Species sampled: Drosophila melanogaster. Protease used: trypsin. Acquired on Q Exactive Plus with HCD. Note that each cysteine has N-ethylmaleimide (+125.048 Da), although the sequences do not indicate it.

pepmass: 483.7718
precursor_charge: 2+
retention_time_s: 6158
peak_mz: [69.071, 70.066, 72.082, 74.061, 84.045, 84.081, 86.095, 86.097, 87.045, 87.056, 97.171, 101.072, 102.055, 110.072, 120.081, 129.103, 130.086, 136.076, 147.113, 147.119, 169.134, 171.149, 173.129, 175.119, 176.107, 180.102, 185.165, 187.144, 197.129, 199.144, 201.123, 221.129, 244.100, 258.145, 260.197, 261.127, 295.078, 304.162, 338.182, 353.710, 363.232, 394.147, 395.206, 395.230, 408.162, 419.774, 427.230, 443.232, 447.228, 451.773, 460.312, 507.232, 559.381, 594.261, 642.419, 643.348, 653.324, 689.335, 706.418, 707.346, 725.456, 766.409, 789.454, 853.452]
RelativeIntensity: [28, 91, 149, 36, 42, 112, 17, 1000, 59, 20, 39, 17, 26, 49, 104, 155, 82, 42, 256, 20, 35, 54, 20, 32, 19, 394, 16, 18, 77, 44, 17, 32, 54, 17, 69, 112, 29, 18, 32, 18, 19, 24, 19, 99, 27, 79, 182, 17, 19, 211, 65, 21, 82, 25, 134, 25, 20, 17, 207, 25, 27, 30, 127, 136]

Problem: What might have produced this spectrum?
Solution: IM(ox)M(ox)VSLLK (confidence 0.99)

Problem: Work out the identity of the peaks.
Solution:
immonium V	72.08
immonium K-NH3	84.08
immonium L/I	86.10
y1-H2O	129.10
y1-NH3	130.09
y1	147.11
internal SL-CO	173.13
b2-CH4SO	197.13
internal SL	201.12
y2	260.20
b2	261.13
internal M(ox)M(ox)	295.08
y6++	353.71
internal M(ox)M(ox)V	394.15
y7-CH4SO++	395.23
b3	408.16
y7++	427.23
b4-CH4SO	443.23
internal M(ox)VSL	447.23
precursor-CH4SO++	451.77
y4	460.31
b4	507.23
y5	559.38
b5	594.26
y6-CH4SO	642.42
b6-CH4SO	643.35
b6-H2O	689.34
y6	706.42
b6	707.35
y7-CH4SO	789.45
y7	853.45

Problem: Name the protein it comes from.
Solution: UDP-glucose:glycoprotein glucosyltransferase (Uggt, Q09332), residues 1257 to 1264.

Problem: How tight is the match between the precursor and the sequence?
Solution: Error in ppm: +0.1 (calculated m/z 483.7718).